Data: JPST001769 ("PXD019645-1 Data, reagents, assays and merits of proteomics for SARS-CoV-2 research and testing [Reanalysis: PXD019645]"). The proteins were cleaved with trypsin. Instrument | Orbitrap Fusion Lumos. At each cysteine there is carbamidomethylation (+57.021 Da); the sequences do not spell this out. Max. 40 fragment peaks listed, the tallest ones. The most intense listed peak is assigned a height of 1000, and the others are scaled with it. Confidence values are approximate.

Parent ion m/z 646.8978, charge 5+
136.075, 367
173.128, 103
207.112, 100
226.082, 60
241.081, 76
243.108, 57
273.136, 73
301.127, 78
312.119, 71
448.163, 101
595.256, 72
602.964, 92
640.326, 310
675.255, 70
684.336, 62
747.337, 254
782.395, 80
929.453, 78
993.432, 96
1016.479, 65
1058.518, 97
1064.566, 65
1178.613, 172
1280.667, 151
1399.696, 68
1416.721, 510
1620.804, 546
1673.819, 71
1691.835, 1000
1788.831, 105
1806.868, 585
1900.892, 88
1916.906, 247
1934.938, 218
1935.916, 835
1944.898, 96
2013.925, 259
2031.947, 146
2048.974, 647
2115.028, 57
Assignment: EEASNSGYGSSINQDAGFHTNGTGHGNLRPR (good)
Modifications: none
Precursor mass error: +0.1 ppm
Share of listed intensity explained: 68%
Neutral mass: 3229.453 Da
Stretches of unproven order: E1-G7, Y8-I12, G22-R31
Peaks accounted for:
  1691.835 y16
  2048.974 y19
  1806.868 y17
  1620.804 y15
  1416.721 y13
  136.075 immonium Y
  640.326 y12^2
  1916.906 y18-18
  1934.938 y18
  1178.613 y11
  2031.947 y19-17
  1788.831 y17-18
  602.964 y17^3
  782.395 y14^2
  241.081 b2-18
  1673.819 y16-18
  312.119 b3-18
  675.255 b7
  1399.696 y13-17
  1064.566 y10
  1016.479 y19-17^2
  243.108 internal-NQ